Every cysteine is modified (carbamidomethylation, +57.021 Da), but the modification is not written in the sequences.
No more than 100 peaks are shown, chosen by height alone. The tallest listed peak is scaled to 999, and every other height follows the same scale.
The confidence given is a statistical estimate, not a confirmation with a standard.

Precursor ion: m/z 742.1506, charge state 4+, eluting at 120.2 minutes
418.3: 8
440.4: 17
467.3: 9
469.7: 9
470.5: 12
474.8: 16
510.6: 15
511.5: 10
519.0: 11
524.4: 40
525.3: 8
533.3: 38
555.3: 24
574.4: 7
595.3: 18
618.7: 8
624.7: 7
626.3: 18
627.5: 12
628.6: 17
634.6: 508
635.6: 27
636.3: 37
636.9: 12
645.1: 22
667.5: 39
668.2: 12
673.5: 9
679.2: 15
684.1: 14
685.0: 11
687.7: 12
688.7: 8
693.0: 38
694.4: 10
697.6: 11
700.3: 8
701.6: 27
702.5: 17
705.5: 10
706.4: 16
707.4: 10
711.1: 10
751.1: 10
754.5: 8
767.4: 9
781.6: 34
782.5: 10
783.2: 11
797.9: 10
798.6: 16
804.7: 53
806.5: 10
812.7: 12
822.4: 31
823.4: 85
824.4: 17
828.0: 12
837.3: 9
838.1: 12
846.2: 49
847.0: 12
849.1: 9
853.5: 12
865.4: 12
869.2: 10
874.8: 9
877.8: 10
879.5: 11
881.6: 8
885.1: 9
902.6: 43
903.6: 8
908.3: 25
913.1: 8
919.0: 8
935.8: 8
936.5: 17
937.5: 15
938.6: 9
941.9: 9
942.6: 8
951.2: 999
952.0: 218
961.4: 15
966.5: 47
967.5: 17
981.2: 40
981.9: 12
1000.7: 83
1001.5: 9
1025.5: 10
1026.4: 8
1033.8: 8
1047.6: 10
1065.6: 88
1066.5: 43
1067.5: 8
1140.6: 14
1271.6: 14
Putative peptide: DKPLTPNSLVPLEYEPEDKLLAELNK - 0.90
Chemical formula: C134H217N31O44 | Error: +1.3 ppm
Identified fragments:
| m/z | ion |
|---|---|
| 951.2 | y16(2+) |
| 634.6 | y16(3+) |
| 1065.6 | b10 |
| 1000.7 | y17(2+) |
| 804.7 | y21(3+) |
| 846.2 | y14(2+) |
| 966.5 | b9 |
| 1066.5 | b10 iso1 |
| 667.5 | y17(3+) |
| 533.3 | b10(2+) |
| 781.6 | y13(2+) |
| 908.3 | y24(3+) |
| 555.3 | b5 |
| 967.5 | b9 iso1 |

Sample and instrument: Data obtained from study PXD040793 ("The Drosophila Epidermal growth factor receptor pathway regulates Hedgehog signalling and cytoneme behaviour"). The sample was taken from Drosophila melanogaster. Recorded for this sample: material: whole larvae; genotype: act-Gal4, Gal80ts > UAS-Ihog-RFP; treatment: RFP-Trap pull-down of Ihog-RFP; time: 18 h transgene expression; extract: RFP-Trap immunoprecipitate. Protein digestion was performed with trypsin. Spectra were recorded on LTQ Orbitrap Velos using CID fragmentation. The fragment scans are low resolution (about ±0.5 m/z).